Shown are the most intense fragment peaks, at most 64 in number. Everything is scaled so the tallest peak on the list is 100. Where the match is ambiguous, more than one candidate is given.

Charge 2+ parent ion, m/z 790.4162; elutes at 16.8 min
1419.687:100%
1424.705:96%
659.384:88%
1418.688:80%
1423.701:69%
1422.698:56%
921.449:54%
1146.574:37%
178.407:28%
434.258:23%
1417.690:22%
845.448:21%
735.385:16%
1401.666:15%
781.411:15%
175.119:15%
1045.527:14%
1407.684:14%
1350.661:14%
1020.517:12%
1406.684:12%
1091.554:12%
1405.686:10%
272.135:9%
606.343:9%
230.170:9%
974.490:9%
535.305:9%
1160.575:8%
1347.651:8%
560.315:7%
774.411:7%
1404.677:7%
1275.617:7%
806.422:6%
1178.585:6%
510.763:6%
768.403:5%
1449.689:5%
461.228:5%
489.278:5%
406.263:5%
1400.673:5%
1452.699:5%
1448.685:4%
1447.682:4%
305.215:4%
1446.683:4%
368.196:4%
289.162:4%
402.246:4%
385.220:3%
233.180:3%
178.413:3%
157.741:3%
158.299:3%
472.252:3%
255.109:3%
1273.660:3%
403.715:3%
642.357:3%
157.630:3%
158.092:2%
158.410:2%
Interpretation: [+304.2071]-ETAEADVASLNR (0.99)
Modified residues: a TMTpro tag on the N-terminus; Molecular formula: C59[13C]7H111N17[15N]2O25; Theoretical neutral mass: 1578.8174 Da; Mass error: +0.3 ppm; Intensity explained: 40%; Backbone bonds with an ion: 11 of 11; Neutral mass: 1578.818 Da
Ions assigned: {"y1-NH3": 158.092, "y1": 175.119, "y2-NH3": 272.135, "y2": 289.162, "whole tag": 305.215, "y3-NH3": 385.220, "y3": 402.246, "a1": 406.263, "b1": 434.258, "y4-NH3": 472.252, "y4": 489.278, "b2": 535.305, "y5": 560.315, "b3": 606.343, "y6-NH3": 642.357, "y6": 659.384, "b4": 735.385, "y7": 774.411, "parent-H2O 2+": 781.411, "b5": 806.422, "y8": 845.448, "b6": 921.449, "y9": 974.490, "b7": 1020.517, "y10": 1045.527, "b8": 1091.554, "y11": 1146.574, "b9-H2O": 1160.575, "b9": 1178.585, "b10-H2O": 1273.660}

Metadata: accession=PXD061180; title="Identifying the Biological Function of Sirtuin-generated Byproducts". Sample source (organism): Homo sapiens. Experimental condition: strain: HCT116; material: cell lysate; extract: soluble fraction after 48-58 °C heat gradient; multiplexed treatments: water control, O-acetyl-ADP-ribose, ADP-ribose, nicotinamide, NAD, AMP (1 mM each). The sample was digested using trypsin. Data were collected with HCD fragmentation on Orbitrap Fusion Lumos.